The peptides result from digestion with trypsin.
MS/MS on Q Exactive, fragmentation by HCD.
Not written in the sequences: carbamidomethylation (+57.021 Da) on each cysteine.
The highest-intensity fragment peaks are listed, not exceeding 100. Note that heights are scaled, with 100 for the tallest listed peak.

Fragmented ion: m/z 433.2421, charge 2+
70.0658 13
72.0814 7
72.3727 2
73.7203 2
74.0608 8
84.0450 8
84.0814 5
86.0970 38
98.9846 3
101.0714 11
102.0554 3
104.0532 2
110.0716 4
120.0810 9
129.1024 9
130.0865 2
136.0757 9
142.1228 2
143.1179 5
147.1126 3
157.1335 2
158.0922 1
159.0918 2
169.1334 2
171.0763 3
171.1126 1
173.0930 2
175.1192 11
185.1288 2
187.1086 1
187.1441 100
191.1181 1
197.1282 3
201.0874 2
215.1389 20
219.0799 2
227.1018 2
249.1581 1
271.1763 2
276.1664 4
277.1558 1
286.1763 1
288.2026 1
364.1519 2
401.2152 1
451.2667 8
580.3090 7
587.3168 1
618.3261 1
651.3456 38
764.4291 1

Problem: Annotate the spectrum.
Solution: 187.1441 = a2+; 86.0970 = imm(L/I); 651.3456 = y5+; 215.1389 = b2+; 175.1192 = y1+; 136.0757 = imm(Y); 74.0608 = a1+; 84.0450 = imm(E-H2O); 451.2667 = y3+; 580.3090 = y4+; 102.0554 = imm(E); 197.1282 = b2-H2O+; 157.1335 = int LA-CO; 201.0874 = int AE; 185.1288 = int LA; 364.1519 = int AEY; 271.1763 = y2-NH3+; 173.0930 = int AE-CO; 249.1581 = int YL-CO; 288.2026 = y2+; 158.0922 = y1-NH3+; 286.1763 = b3+; 277.1558 = int YL; 764.4291 = y6+

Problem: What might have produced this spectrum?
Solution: TLAEYLR
Conf.: 0.99

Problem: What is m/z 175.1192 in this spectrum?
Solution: m/z 175.1192 corresponds to y1+, i.e. the last residue (R), charge 1+.

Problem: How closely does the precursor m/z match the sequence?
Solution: Calculated m/z 433.2425 implies an error of -1.0 ppm.

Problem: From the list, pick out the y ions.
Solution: y1, y2, y3, y4, y5 and y6.